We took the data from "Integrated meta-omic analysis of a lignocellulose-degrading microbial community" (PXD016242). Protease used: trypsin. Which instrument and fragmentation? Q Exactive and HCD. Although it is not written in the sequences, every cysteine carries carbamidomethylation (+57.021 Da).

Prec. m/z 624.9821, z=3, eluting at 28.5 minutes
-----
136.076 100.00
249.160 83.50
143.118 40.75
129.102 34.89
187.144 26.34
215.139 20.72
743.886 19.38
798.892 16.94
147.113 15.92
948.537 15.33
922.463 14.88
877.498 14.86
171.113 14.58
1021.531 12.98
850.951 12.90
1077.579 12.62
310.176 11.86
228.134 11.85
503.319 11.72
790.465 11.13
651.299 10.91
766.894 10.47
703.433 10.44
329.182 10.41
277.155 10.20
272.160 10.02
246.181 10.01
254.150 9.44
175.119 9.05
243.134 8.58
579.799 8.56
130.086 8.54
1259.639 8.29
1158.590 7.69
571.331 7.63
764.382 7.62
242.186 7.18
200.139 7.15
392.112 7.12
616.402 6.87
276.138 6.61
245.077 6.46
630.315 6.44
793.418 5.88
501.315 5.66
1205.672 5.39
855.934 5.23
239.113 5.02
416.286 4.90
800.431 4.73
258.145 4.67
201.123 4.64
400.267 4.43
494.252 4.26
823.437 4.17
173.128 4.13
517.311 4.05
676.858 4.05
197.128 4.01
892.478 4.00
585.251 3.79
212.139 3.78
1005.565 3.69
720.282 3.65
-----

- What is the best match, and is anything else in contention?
  YIDEM[+15.9949]KEASSSLSGLVK (99%)

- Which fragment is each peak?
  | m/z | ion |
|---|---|
| 129.102 | y1-H2O+ |
| 130.086 | y1-NH3+ |
| 136.076 | immonium Y |
| 147.113 | y1+ |
| 173.128 | internal SL-CO |
| 201.123 | internal SL |
| 245.077 | internal DE |
| 246.181 | y2+ |
| 249.160 | a2+ |
| 258.145 | internal KE |
| 276.138 | internal M[+15.9949]K |
| 277.155 | b2+ |
| 329.182 | internal KEA |
| 392.112 | internal DEM[+15.9949] |
| 416.286 | y4+ |
| 503.319 | y5+ |
| 616.402 | y6+ |
| 676.858 | y13++ |
| 703.433 | y7+ |
| 766.894 | y15-CH4SO++ |
| 790.465 | y8+ |
| 798.892 | y15++ |
| 877.498 | y9+ |
| 948.537 | y10+ |
| 1077.579 | y11+ |
| 1205.672 | y12+ |
Further peaks fit a co-eluting peptide: GITINITHVEYETPKR/3 at m/z 624.34, with b2+ 171.113, y1+ 175.119, b3+ 272.160, y3+ 400.267, y4+ 501.315, y6+ 793.418, y7+ 922.463, y8+ 1021.531, y9+ 1158.590, y10+ 1259.639